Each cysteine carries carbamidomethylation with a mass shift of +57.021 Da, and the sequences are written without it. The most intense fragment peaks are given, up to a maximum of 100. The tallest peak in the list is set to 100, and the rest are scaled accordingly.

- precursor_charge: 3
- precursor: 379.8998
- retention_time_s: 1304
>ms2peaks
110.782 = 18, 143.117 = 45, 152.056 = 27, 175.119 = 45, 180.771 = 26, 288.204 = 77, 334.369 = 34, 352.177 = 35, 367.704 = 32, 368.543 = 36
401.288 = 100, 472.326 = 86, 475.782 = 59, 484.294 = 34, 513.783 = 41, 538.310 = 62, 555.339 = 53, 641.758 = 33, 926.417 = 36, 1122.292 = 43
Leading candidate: GLRPNQALIR (confident, 99%)
Explained intensity: 55%
Protein match: Glutathione transport system permease protein GsiC (gsiC2, A0A0D8FQU3)
Protein's organism: Ferrimicrobium acidiphilum
Neutral mass: 1136.678 Da
Stretches of unproven order: G1-L2, R3-N5
Fragment annotation: 401.29: y3; 472.33: y4; 288.20: y2; 538.31: b5; 475.78: y8-NH3^2; 143.12: a2; 175.12: y1; 484.29: y8^2

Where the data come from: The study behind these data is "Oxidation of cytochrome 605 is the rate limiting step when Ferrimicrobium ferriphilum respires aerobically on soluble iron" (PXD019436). The sample was obtained from Ferrimicrobium acidiphilum DSM 19497. Conditions of this sample: strain: DSM 19497; material: cells. Digest: trypsin. Peptides were fragmented with HCD and the spectra were recorded on Orbitrap Fusion.